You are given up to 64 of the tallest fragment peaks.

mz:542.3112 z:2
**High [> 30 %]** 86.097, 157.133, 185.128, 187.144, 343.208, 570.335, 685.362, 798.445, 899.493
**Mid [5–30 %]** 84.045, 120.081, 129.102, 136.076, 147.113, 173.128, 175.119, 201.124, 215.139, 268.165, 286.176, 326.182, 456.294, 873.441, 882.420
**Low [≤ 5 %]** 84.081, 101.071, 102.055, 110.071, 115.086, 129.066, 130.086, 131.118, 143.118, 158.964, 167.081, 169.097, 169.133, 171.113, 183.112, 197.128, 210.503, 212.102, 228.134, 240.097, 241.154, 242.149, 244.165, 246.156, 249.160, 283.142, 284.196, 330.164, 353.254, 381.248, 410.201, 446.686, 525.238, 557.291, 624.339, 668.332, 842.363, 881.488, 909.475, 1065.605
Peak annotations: 175.119 is y1 +R | 246.156 is y2 +A | 343.208 is y3 +P | 456.294 is y4 +L | 570.335 is y5 +N | 685.362 is y6 +D | 798.445 is y7 +I | 899.493 is y8 +T | 185.128 is b2 +AI | 286.176 is b3 +T | 326.182 is y3-NH3 | 668.332 is y6-NH3 | 881.488 is y8-H2O | 268.165 is b3-H2O | 381.248 is b4-H2O | 157.133 is a2 | 169.097 is internal PA | 187.144 is internal IT-CO | 197.128 is internal IT-H2O | 215.139 is internal IT | 228.134 is internal NL | 330.164 is internal TID | 86.097 is imm. L/I
Interpretation: AITIDNLPAR
Assignment confidence: near certain, 99%
Modified residues: none; Matched intensity: 80%; Source protein: Uncharacterized protein (NVIE_013090, A0A060HG03); Residues: 39-48; Protein's organism: Nitrososphaera viennensis; Measured neutral mass: 1082.608 Da

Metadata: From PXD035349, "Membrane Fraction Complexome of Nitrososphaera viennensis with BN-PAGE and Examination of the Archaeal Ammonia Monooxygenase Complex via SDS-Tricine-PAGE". Taxon: Nitrososphaera viennensis EN76. Sample details: strain: EN76; material: membrane fraction; medium: freshwater medium with ammonium chloride and pyruvate; setting: continuous bioreactor culture; extract: n-dodecyl-beta-D-maltoside solubilised membrane proteins, gel bands. Digestion was done with trypsin. Recorded on Q Exactive HF. Note that fragments of known charge are reported as if singly charged.